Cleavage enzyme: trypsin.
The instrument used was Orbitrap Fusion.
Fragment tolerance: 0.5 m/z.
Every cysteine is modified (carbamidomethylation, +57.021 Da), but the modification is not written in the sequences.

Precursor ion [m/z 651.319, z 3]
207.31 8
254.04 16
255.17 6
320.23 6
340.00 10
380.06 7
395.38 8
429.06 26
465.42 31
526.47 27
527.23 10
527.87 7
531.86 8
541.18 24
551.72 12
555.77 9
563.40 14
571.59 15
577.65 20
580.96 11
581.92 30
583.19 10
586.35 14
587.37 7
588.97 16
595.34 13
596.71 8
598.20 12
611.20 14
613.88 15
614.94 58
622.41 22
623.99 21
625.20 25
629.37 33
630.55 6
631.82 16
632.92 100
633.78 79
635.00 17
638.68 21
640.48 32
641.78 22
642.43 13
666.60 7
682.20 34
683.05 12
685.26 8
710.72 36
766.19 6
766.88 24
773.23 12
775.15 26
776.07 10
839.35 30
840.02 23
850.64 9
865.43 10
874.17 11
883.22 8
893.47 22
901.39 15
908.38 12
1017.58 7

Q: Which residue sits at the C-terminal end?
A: Arginine, R.

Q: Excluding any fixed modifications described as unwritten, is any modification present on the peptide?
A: Yes, specifically oxidation on M1.

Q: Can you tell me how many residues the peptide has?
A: 18 residues.

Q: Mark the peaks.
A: 526.47 = y9^2+ | 682.20 = y12^2+ | 710.72 = y13^2+ | 773.23 = b8 | 839.35 = y15^2+ | 883.22 = b9-H2O | 901.39 = b9

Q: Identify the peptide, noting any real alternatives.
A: M[Oxidation]GAQQGPSQPPQTKPNNR
Probability: 98%

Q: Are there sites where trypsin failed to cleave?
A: Count: 0.

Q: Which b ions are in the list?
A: b8 and b9.